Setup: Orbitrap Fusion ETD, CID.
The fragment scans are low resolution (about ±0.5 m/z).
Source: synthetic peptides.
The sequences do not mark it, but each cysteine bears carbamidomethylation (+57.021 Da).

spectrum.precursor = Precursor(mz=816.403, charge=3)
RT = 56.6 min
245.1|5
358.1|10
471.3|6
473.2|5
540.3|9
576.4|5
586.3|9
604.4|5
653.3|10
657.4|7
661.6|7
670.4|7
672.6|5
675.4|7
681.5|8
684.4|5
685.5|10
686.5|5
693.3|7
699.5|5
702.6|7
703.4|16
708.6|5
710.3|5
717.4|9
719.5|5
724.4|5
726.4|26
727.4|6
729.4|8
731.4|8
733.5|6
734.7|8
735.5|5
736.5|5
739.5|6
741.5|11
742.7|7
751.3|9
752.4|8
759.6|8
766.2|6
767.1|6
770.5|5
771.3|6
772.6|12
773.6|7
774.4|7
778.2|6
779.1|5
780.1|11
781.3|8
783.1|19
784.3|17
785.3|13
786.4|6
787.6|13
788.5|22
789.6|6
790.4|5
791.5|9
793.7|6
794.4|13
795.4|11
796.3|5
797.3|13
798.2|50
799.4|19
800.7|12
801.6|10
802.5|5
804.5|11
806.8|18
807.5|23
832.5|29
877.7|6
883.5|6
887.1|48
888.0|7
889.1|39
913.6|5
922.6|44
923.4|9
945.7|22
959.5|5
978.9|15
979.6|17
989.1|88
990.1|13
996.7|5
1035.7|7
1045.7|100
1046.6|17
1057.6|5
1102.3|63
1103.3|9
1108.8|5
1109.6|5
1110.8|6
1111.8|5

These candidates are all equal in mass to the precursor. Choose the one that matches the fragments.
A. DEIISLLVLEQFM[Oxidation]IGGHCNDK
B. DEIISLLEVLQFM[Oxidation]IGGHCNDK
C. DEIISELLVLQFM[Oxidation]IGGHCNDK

Answer: A

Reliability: near certain
Fragment assignments:
* 358.1 = b3
* 471.3 = b4
* 540.3 = b5-18
* 726.4 = y12^2
* 783.1 = y13^2
* 832.5 = y14^2
* 883.5 = b8
* 889.1 = y15^2
* 945.7 = y16^2
* 989.1 = y17^2
* 996.7 = b9
* 1045.7 = y18^2
* 1102.3 = y19^2